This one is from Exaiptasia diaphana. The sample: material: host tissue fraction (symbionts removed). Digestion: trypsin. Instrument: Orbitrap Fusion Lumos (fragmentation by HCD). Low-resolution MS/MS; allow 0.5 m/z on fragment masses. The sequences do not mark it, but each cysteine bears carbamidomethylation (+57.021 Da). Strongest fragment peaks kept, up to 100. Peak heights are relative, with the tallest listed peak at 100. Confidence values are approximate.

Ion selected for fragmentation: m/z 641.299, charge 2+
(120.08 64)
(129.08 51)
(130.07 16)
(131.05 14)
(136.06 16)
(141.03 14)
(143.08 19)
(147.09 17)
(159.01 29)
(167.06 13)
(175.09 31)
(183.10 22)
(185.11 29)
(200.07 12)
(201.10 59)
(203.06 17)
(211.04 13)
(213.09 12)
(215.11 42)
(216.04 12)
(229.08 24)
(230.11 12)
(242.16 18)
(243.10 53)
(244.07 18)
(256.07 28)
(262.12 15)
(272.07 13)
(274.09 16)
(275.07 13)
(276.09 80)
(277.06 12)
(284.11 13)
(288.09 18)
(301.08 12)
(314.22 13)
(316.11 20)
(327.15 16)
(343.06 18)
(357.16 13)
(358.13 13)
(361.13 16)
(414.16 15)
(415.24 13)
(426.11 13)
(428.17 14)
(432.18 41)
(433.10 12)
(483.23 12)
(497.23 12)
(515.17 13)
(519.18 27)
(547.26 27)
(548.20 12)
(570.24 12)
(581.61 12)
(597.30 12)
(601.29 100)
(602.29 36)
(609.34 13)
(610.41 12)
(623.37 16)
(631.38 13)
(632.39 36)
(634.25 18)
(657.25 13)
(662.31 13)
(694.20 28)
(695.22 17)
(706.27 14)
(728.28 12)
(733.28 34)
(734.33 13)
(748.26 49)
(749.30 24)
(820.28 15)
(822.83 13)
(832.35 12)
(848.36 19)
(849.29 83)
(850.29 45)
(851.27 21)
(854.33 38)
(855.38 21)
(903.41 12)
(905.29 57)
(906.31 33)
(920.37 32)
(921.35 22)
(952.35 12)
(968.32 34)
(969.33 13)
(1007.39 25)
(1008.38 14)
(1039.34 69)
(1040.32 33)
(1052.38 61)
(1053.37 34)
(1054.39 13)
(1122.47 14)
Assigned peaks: 175.09 = y1, 262.12 = y2, 432.18 = y4, 547.26 = y5, 274.09 = y5^2+, 694.20 = y6, 854.33 = y7, 968.32 = y8, 1039.34 = y9, 243.10 = b2, 314.22 = b3, 428.17 = b4, 357.16 = y3-18, 358.13 = y3-17, 414.16 = y4-18, 570.24 = b5-18, 832.35 = b7-18, 215.11 = a2, 632.39 = parent-18^2+, 120.08 = Imm-F, 433.10 = y4 13C, 548.20 = y5 13C, 855.38 = y7 13C, 969.33 = y8 13C, 1040.32 = y9 13C
Putative IDs:
1. LEANCFDGISR (secure, 99%)
Modified residues: only the fixed ones
Molecular formula: C53H84N16O19S
Monoisotopic mass: 1280.5819 Da
Share of listed intensity explained: 28%
Cleavages seen: 8 of 10
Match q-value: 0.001
From protein: Eukaryotic translation initiation factor 4C (A0A913Y4U4)
Organism: Exaiptasia diaphana
Neutral mass: 1280.583 Da
Residues whose order the peaks leave open: L1-E2, G8-I9